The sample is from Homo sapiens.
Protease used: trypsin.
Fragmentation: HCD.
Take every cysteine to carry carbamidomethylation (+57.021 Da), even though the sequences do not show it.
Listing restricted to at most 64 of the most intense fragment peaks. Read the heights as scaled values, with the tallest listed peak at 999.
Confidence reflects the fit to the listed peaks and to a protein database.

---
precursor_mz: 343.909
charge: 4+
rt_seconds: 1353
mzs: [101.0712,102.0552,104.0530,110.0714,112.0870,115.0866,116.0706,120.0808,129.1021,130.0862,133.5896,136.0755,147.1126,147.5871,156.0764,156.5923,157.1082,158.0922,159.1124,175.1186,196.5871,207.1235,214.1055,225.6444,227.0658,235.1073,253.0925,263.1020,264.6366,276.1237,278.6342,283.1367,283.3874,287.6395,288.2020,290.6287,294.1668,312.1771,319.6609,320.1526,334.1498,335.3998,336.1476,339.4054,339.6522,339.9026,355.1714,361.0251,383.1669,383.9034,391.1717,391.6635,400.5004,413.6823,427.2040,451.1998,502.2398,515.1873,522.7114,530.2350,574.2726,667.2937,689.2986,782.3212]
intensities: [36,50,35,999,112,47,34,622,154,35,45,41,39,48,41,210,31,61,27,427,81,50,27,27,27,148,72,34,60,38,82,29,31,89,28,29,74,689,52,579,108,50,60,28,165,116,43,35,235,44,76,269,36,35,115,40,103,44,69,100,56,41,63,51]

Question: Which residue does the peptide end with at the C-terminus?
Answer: R, that is, arginine.

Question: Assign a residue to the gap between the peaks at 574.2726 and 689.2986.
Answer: Peak-to-peak difference 115.0260; matches aspartate (D), residue mass 115.0269.

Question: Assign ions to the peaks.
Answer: 175.1186 is y1 +R, 312.1771 is y2 +H, 156.5923 is y2^2, 427.2040 is y3 +D, 214.1055 is y3^2, 574.2726 is y4 +F, 287.6395 is y4^2, 689.2986 is y5 +D, 413.6823 is y6^2 +H, 276.1237 is y6^3, 283.1367 is y8^4 +RF, 157.1082 is y1-H2O, 158.0922 is y1-NH3, 294.1668 is y2-H2O, 278.6342 is y4-H2O^2, 336.1476 is y5-H2O^2, 227.0658 is b2-NH3, 383.1669 is b3-NH3, 530.2350 is b4-NH3, 667.2937 is b5-NH3, 334.1498 is b5-NH3^2, 782.3212 is b6-NH3, 391.1717 is b6-H2O^2, 391.6635 is b6-NH3^2, 522.7114 is b8-NH3^2, 101.0712 is a1, 339.4054 is parent-H2O^4, 339.6522 is parent-NH3^4, 235.1073 is int. DF-CO, 253.0925 is int. HD, 263.1020 is int. DF, 515.1873 is int. HDFD, 110.0714 is H immonium, 112.0870 is R-NH3 immonium, 120.0808 is F immonium, 283.3874 is y8^4+i, 339.9026 is parent-NH3^4+i

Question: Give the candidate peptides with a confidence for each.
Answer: QDRFHDFDHR
Certainty: 99%
Lower-ranked matches: nothing close